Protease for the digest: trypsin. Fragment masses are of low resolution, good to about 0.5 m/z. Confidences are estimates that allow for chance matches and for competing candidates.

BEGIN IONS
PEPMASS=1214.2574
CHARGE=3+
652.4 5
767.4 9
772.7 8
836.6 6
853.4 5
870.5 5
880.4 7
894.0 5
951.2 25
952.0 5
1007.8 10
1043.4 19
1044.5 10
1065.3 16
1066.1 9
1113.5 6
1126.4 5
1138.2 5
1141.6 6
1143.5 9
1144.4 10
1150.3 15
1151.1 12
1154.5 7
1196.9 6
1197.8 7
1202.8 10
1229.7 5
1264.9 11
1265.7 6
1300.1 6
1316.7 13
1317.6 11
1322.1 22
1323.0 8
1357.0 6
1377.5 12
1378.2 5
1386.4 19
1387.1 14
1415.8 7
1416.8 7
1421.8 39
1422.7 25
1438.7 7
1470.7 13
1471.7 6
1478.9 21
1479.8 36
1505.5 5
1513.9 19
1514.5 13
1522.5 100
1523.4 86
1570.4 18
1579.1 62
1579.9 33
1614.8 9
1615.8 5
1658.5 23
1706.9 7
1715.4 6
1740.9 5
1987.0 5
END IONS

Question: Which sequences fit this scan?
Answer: VLNSAISNAENNDGLDIDELKVSSVYIDEGSTMK
Match confidence: 99%

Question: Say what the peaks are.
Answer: y6 at 652.4, y7 at 767.4, y8 at 880.4, y9 at 1043.4, y11 at 1229.7, y12 at 1316.7, y13 at 1415.8, y17++ at 951.2, y18++ at 1007.8, y19++ at 1065.3, y21++ at 1150.3, y23++ at 1264.9, y24++ at 1322.1, y25++ at 1386.4, y26++ at 1421.8, y27++ at 1478.9, y28++ at 1522.5, y29++ at 1579.1, y32+++ at 1143.5, b9 at 870.5, b17 at 1740.9, b9-NH3 at 853.4, b23-H2O++ at 1197.8, y9 iso1 at 1044.5, y12 iso1 at 1317.6, y13 iso1 at 1416.8

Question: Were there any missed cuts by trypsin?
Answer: Yes, 1: after K21.

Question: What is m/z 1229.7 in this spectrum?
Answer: m/z 1229.7 corresponds to y11, i.e. the last 11 residues (SVYIDEGSTMK), charge 1+.

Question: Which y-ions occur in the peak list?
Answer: y6, y7, y8, y9, y11, y12, y13, y17, y18, y19, y21, y23, y24, y25, y26, y27, y28, y29 and y32.

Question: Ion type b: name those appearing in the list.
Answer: b9 and b17.